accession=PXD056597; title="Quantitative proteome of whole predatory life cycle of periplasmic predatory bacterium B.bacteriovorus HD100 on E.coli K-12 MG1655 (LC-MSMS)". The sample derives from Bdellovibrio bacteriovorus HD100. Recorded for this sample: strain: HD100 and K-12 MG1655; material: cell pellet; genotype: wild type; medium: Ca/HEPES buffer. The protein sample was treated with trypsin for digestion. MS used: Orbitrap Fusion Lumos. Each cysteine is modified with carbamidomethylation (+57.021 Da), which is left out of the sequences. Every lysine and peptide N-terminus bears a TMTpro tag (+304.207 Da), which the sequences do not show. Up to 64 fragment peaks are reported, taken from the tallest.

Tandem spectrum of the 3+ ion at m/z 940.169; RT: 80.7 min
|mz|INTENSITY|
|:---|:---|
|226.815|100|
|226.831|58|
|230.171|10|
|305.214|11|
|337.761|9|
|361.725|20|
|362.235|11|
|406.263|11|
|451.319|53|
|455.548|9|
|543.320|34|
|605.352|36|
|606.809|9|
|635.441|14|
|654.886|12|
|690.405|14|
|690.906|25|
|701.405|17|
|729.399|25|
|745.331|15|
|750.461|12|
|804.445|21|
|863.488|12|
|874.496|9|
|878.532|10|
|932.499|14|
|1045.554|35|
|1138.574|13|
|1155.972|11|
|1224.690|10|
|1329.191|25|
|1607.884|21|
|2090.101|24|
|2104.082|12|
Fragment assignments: y1 = 451.319; y16²⁺ = 1045.554; b2 = 543.320; b3 = 729.399; y16 = 2090.101; y11²⁺ = 804.445; y11 = 1607.884; y3²⁺ = 361.725; a3 = 701.405; y14²⁺ = 932.499; y17²⁺ = 1138.574; b1 = 406.263; tag ion = 305.214
Leading candidate: THWPEANAPGWFVALDRDK
ID confidence: 0.90
Elemental formula: C118[13C]14H194N30[15N]4O34; Matched intensity: 41%; Bonds covered: 7 of 18; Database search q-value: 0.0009; From protein: Hemolysin-type calcium binding protein / bacteriocin (frpC, Q6ML14); Measured neutral mass: 2817.485 Da; Residues whose order the peaks leave open: P4-E5, A6-A8, P9-D16, R17-D18